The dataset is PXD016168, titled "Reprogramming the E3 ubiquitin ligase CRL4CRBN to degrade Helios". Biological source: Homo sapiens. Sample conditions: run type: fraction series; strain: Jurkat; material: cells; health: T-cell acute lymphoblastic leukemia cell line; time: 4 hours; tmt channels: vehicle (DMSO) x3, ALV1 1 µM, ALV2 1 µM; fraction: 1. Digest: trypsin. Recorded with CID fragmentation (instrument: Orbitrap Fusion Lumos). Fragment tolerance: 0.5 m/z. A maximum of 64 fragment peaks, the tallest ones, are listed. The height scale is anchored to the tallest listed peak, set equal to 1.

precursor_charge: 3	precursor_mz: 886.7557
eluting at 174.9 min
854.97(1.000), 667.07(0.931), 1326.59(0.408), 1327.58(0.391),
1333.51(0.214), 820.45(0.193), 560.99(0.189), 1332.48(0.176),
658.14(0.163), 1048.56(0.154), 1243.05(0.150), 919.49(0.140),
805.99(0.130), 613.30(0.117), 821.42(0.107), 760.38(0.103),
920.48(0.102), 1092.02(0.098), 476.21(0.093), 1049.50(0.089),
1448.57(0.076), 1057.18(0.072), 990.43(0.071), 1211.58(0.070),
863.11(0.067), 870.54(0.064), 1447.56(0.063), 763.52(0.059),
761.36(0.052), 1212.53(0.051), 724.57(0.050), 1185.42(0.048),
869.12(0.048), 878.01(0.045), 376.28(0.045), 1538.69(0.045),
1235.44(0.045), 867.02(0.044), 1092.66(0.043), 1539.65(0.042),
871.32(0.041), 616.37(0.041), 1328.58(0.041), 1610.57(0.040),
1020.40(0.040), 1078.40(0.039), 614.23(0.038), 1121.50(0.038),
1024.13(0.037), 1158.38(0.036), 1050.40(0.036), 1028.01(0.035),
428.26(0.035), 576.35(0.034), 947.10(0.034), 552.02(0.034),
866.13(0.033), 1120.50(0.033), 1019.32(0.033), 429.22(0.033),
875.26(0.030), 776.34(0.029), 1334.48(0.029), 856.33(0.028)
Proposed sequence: [TMT6plex]-VVSTFGVEYDPDTMQFHWDR - 0.99
Modified residues: a TMT 6/10/11-plex tag on the N-terminus; Elemental formula: C118[13C]4H173N28[15N]O36S; Error: +1.1 ppm; Matched intensity: 64%; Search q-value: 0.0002; Species: Homo sapiens; Observed mass: 2657.245 Da; Residues the ladder does not order: V1-V2, S3-T4, M14-Q15, W18-D19
Explained peaks: 428.26 (b2), 476.21 (y3), 560.99 (y8 2+), 613.30 (y4), 614.23 (y4 iso1), 616.37 (b4), 658.14 (y10-H2O 2+ or y10-NH3 2+), 667.07 (y10 2+), 760.38 (y5), 761.36 (y5 iso1), 763.52 (b5), 805.99 (y12 2+), 820.45 (b6), 821.42 (b6 iso1), 919.49 (b7), 920.48 (b7 iso1), 1019.32 (y7), 1048.56 (b8), 1049.50 (b8 iso1), 1092.02 (b17 2+), 1120.50 (y8), 1211.58 (b9), 1212.53 (b9 iso1), 1235.44 (y9), 1243.05 (b19 2+), 1326.59 (b10), 1327.58 (b10 iso1), 1332.48 (y10), 1447.56 (y11), 1538.69 (b12), 1539.65 (b12 iso1), 1610.57 (y12)